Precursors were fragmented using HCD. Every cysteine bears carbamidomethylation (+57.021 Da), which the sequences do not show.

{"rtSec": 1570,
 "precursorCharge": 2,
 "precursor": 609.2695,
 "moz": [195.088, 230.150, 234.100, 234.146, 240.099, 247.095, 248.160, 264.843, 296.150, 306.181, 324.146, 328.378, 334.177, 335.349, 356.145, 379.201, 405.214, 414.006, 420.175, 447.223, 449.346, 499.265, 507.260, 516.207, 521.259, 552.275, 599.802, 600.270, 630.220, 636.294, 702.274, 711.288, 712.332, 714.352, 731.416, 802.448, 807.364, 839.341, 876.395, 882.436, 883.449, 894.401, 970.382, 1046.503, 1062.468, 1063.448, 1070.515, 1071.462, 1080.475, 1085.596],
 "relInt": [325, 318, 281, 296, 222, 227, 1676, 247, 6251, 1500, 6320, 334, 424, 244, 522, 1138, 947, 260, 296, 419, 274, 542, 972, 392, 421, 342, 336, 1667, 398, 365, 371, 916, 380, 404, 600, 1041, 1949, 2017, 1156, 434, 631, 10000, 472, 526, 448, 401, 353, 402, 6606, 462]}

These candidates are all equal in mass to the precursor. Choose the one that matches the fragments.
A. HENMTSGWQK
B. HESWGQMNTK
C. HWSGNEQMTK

Option C: HWSGNEQMTK. Matched b and y ions: 1 for A, 3 for B and 13 for C.

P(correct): 99%
Assigned peaks: 248.160 is y2, 379.201 is y3, 507.260 is y4, 636.294 is y5, 807.364 is y7, 894.401 is y8, 1080.475 is y9, 324.146 is b2, 711.288 is b6, 356.145 is b6^2, 839.341 is b7, 420.175 is b7^2, 970.382 is b8, 230.150 is y2-H2O, 876.395 is y8-H2O, 1062.468 is y9-H2O, 1063.448 is y9-NH3, 296.150 is a2, 600.270 is p-H2O^2